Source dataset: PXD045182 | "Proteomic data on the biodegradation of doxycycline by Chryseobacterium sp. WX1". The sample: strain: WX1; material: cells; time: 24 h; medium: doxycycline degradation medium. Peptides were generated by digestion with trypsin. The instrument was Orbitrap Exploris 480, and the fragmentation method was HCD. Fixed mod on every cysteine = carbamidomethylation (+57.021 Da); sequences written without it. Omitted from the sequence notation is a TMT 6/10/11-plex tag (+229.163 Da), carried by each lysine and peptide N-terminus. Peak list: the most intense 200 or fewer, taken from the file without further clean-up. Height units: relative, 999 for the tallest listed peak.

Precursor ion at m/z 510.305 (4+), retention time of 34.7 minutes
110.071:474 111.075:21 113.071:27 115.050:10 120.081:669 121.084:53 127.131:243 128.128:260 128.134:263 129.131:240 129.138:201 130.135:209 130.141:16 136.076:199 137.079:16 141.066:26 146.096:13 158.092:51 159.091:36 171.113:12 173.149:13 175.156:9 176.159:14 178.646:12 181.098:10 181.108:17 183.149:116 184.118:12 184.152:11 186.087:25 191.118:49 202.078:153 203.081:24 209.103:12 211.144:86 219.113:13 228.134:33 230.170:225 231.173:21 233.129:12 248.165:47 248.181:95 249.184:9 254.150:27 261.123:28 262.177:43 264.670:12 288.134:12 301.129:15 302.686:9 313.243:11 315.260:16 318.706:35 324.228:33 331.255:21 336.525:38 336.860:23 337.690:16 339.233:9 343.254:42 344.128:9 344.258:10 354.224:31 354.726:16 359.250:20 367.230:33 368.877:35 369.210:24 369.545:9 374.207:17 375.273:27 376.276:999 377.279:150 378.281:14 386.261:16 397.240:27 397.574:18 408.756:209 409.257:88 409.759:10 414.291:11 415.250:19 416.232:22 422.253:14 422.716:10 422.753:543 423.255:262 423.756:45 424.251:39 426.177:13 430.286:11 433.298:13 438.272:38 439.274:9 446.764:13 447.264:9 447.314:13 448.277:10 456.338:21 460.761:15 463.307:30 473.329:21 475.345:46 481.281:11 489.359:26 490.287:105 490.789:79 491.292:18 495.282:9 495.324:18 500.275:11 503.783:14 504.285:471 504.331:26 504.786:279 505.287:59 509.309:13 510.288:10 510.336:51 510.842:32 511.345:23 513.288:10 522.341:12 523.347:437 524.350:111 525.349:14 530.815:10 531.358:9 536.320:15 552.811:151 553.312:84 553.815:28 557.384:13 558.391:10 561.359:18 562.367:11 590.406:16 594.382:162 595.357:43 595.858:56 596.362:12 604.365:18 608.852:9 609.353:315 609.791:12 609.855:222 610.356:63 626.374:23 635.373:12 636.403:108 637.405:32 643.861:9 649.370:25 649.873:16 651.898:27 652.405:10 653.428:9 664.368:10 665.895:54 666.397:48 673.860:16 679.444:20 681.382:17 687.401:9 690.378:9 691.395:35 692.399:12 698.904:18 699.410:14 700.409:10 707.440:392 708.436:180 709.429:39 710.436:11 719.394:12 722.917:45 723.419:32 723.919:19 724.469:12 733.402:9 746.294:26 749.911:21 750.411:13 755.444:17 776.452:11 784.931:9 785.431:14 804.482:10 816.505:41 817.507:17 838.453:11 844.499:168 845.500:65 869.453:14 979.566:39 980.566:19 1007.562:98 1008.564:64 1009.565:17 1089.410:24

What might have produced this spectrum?
  HGVLAHYPLLNAFK [almost certain, 99%]

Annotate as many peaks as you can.
110.07 [imm(H)] | 111.08 [imm(H) M+1] | 120.08 [imm(F)] | 121.08 [imm(F) M+1] | 127.13 [reporter] | 128.13 [reporter] | 128.13 [reporter] | 129.13 [reporter] | 129.14 [reporter] | 130.14 [reporter] | 130.14 [reporter] | 136.08 [imm(Y)] | 137.08 [imm(Y) M+1] | 158.09 [int(NA-28)] | 181.11 [int(AH-28)] | 183.15 [int(PL-28)] | 184.12 [b1(2+)] | 184.15 [int(PL-28) M+1] | 186.09 [int(NA)] | 191.12 [int(AF-28)] | 209.10 [int(AH)] | 211.14 [int(PL)] | 219.11 [int(AF)] | 228.13 [int(LN)] | 230.17 [intact tag] | 231.17 [intact tag M+1] | 233.13 [int(YP-28)] | 261.12 [int(YP)] | 262.18 [y2(2+)] | 301.13 [int(HY)] | 318.71 [b4(2+)] | 324.23 [int(PLL)] | 336.53 [b7(3+)] | 336.86 [b7(3+) M+1] | 339.23 [a1] | 354.22 [b5(2+)] | 354.73 [b5(2+) M+1] | 359.25 [y1-17] | 367.23 [b1] | 368.88 [b8(3+)] | 369.21 [b8(3+) M+1] | 369.55 [b8(3+) M+2] | 374.21 [int(YPL)] | 376.28 [y1] | 377.28 [y1 M+1] | 378.28 [y1 M+2] | 422.75 [b6(2+)] | 423.26 [b6(2+) M+1] | 423.76 [b6(2+) M+2] | 424.25 [b2] | 438.27 [int(PLLN)] | 439.27 [int(PLLN) M+1] | 495.28 [b7-18(2+)] | 495.32 [a3] | 504.29 [b7(2+)] | 504.79 [b7(2+) M+1] | 505.29 [b7(2+) M+2] | 509.31 [int(PLLNA)] | 523.35 [y2] | 524.35 [y2 M+1] | 525.35 [y2 M+2] | 552.81 [b8(2+)] | 553.31 [b8(2+) M+1] | 553.82 [b8(2+) M+2] | 594.38 [y3] | 609.35 [b9(2+)] | 609.86 [b9(2+) M+1] | 610.36 [b9(2+) M+2] | 636.40 [b4] | 637.41 [b4 M+1] | 665.90 [b10(2+)] | 666.40 [b10(2+) M+1] | 679.44 [a5] | 691.40 [y4-17] | 692.40 [y4-17 M+1] | 707.44 [b5] | 722.92 [b11(2+)] | 723.42 [b11(2+) M+1] | 723.92 [b11(2+) M+2] | 804.48 [y5-17] | 816.51 [a6] | 817.51 [a6 M+1] | 844.50 [b6] | 845.50 [b6 M+1] | 979.57 [a7] | 980.57 [a7 M+1] | 1007.56 [b7] | 1008.56 [b7 M+1] | 1009.57 [b7 M+2]

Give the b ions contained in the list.
b1, b2, b4, b5, b6, b7, b8, b9, b10 and b11.